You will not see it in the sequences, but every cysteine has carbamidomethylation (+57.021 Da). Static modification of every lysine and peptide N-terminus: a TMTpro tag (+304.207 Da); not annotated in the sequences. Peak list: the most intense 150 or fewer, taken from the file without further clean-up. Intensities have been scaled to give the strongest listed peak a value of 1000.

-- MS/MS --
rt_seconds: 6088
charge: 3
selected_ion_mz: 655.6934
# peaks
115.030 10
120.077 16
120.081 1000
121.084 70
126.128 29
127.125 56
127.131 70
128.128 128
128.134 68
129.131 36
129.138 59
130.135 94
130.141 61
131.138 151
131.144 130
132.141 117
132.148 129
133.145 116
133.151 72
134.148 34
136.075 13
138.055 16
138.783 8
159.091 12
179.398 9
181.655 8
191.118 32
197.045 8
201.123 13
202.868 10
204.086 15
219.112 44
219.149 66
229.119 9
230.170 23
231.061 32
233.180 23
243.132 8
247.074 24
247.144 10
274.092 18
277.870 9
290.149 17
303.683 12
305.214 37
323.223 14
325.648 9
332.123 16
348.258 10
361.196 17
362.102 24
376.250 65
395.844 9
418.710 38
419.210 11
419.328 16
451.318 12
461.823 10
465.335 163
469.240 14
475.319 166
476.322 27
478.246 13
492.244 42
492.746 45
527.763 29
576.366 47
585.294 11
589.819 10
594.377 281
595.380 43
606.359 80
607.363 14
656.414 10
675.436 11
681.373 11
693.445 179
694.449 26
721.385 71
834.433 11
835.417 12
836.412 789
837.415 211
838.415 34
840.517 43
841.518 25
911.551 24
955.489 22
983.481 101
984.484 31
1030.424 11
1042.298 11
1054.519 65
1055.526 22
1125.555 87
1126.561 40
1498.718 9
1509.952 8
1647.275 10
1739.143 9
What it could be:
* AVMDDFAAFVE(+14.02)K 0.90
Formula: C78[13C]14H143N15[15N]4O25S | Calculated monoisotopic mass: 1964.0574 Da | Precursor error: +0.5 ppm | Matched intensity: 87% | Cleavages seen: 11 of 11 | Observed mass: 1964.058 Da
Fragment annotation:
  120.081 immonium F
  121.084 immonium F isotope
  126.128 tag reporter
  127.125 tag reporter
  127.131 tag reporter
  128.128 tag reporter
  128.134 tag reporter
  129.131 tag reporter
  129.138 tag reporter
  130.135 tag reporter
  130.141 tag reporter
  131.138 tag reporter
  131.144 tag reporter
  132.141 tag reporter
  132.148 tag reporter
  133.145 tag reporter
  133.151 tag reporter
  134.148 tag reporter
  191.118 FA-CO internal
  219.112 FA internal
  219.149 FV-CO internal
  231.061 DD internal
  243.132 VE(+14.02) internal
  247.074 MD internal
  247.144 FV internal
  290.149 FAA internal
  305.214 tag ion
  348.258 a1
  362.102 MDD internal
  376.250 b1
  451.318 y1
  475.319 b2
  476.322 b2 isotope
  576.366 y2-H2O
  594.377 y2
  595.380 y2 isotope
  606.359 b3
  607.363 b3 isotope
  675.436 y3-H2O
  693.445 y3
  694.449 y3 isotope
  721.385 b4
  836.412 b5
  837.415 b5 isotope
  838.415 b5 2nd isotope
  840.517 y4
  841.518 y4 isotope
  911.551 y5
  955.489 a6
  983.481 b6
  984.484 b6 isotope
  1054.519 b7
  1055.526 b7 isotope
  1125.555 b8
  1126.561 b8 isotope

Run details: Source organism: Homo sapiens. enzyme=trypsin. Instrument: Orbitrap Exploris 480; fragmentation: HCD.